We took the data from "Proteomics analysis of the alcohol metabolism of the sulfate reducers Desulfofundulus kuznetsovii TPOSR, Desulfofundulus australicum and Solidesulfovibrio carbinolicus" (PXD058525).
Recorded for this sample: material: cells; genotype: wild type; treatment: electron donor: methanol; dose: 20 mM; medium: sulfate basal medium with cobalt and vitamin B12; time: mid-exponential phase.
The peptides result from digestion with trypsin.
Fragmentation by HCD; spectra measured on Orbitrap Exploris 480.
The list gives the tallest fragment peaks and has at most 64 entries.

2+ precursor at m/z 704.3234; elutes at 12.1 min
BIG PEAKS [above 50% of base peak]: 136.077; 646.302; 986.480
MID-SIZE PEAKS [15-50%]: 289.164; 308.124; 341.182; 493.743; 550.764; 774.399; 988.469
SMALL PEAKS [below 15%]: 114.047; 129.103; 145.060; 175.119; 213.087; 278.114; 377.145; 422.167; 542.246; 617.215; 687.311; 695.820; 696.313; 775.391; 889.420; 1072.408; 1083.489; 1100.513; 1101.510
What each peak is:
175.119  y1 +R
289.164  y2 +N
646.302  y5 +PME
774.399  y6 +K
889.420  y7 +D
986.480  y8 +P
493.743  y8 2+
1100.513  y9 +N
550.764  y9 2+
145.060  b2 +SG
308.124  b3 +Y
422.167  b4 +N
1083.489  y9-NH3
542.246  y9-NH3 2+
617.215  b6-NH3
695.820  parent-NH3 2+
213.087  internal PD
278.114  internal YN
341.182  internal PDK
136.077  imm Y
1101.510  y9 13C
Proposed peptide: SGYNPDKPMENR
Confidence: near certain, 99%
Close rivals: n/a
Chemical formula: C58H90N18O21S; Precursor error: +5.2 ppm; Bonds covered: 8 of 11; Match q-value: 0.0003; Source protein: Dissimilatory-type sulfite reductase subunit beta (dsrB, A0A4P6HUH6); Location: 6-17; Measured neutral mass: 1406.632 Da; Residues whose order the peaks leave open: S1-G2, P8-E10